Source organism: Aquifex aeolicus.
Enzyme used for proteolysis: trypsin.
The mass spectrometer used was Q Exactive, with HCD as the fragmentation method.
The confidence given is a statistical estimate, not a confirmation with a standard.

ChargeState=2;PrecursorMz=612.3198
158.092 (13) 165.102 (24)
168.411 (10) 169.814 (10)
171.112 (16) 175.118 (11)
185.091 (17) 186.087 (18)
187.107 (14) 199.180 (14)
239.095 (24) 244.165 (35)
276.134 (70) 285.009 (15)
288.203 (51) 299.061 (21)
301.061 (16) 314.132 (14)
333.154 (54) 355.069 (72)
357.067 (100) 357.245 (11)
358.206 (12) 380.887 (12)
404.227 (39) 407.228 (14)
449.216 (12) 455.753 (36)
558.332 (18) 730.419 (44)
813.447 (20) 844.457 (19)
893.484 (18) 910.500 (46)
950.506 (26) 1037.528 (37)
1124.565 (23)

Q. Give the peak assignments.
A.
175.118 → y1+ +R
288.203 → y2+ +L
558.332 → y5+ +NVG
730.419 → y7+ +TA
893.484 → y8+ +Y
950.506 → y9+ +G
1037.528 → y10+ +S
1124.565 → y11+ +S
187.107 → b2+ +VS
158.092 → y1-NH3+

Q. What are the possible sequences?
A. {"VSSGYTANVGLR": "firm"}

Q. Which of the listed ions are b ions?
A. b2.